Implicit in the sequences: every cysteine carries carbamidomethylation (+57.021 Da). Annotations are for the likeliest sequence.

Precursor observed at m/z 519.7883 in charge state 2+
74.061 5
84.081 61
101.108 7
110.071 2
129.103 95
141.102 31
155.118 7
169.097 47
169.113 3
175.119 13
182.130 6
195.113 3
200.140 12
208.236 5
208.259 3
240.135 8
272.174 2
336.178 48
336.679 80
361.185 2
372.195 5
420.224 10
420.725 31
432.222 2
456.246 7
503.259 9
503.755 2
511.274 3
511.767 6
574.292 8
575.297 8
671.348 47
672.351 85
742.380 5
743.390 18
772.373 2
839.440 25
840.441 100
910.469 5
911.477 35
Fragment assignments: y1+ +R (175.119); y3+ +GE (361.185); y4+ +A (432.222); y5+ +A (503.259); y6+ +A (574.292); y7+ +P (671.348); y7++ (336.178); y8+ +A (742.380); y9+ +P (839.440); y9++ (420.224); y10+ +A (910.469); b2+ +KA (200.140); b2-H2O+ (182.130); a1+ (101.108); precursor-NH3++ (511.274); internal-APA (240.135); imm. K-NH3 (84.081)
Shortlist:
* KAPAPAAAGER - very high, 99%
Modifications: none; Calculated mass: 1037.5618 Da; Mass error: +0.2 ppm; Matched intensity: 32%; Protein match: Dual-specificity RNA pseudouridine synthase RluF (BW685_09140, A0A1R1JEQ9); Location: 47-57; Observed mass: 1037.562 Da; Stretches of unproven order: G9-E10

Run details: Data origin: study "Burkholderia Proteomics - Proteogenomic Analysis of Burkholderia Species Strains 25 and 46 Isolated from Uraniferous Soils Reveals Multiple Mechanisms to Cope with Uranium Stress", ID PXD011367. The specimen is from Burkholderia sp. H5.7(2011). Enzyme used for proteolysis: trypsin. Instrument used: Q Exactive.